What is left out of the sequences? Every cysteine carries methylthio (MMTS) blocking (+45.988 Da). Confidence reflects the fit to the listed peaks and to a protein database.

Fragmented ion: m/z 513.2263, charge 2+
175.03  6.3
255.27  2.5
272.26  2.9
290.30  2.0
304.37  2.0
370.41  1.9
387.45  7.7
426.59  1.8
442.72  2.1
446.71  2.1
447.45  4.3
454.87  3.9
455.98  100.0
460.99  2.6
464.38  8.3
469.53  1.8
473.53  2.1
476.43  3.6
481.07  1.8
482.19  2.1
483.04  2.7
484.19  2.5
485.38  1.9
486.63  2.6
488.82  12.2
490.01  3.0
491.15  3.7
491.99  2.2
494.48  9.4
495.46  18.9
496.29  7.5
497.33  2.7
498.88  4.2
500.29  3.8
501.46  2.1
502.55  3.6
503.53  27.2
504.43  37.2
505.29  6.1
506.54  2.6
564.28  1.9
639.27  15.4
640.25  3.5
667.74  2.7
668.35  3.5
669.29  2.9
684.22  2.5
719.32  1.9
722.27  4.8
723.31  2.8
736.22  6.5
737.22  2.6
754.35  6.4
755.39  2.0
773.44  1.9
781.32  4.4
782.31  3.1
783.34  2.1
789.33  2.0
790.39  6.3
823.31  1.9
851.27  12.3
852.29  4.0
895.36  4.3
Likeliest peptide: DRDMGFER 0.98
Modifications: none; Precursor mass error: -1.5 ppm; Cleavages seen: 5 of 7; Source protein: RRM domain-containing protein (BEMITA_LOCUS13584, A0A9P0AN30); Location: 400-407; Precursor neutral mass: 1024.438 Da; Residues the ladder does not order: M4-F6
Identified fragments:
* 175.03 = y1
* 639.27 = y5
* 754.35 = y6
* 455.98 = y7(2+)
* 272.26 = b2
* 722.27 = b6
* 851.27 = b7
* 736.22 = y6-H2O
* 500.29 = b4-H2O
* 504.43 = prec-H2O(2+)
* 640.25 = y5 iso1
* 723.31 = b6 iso1
* 755.39 = y6 iso1
* 852.29 = b7 iso1

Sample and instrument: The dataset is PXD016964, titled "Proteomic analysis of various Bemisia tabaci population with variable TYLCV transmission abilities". Species sampled: Bemisia tabaci. Adults ground in liquid nitrogen, TCA-acetone precipitation, urea solubilisation, DTT reduction, MMTS blocking, trypsin digestion, SPE desalting; nanoLC C18 on LTQ Orbitrap Velos, top-10 DDA, triplicate injections with blanks. Sample details: material: whole adult insects; medium: cotton seedlings. Proteins were cut into peptides with trypsin. Run on LTQ Orbitrap Velos. Fragments were measured at unit resolution, so match them within 0.5 m/z.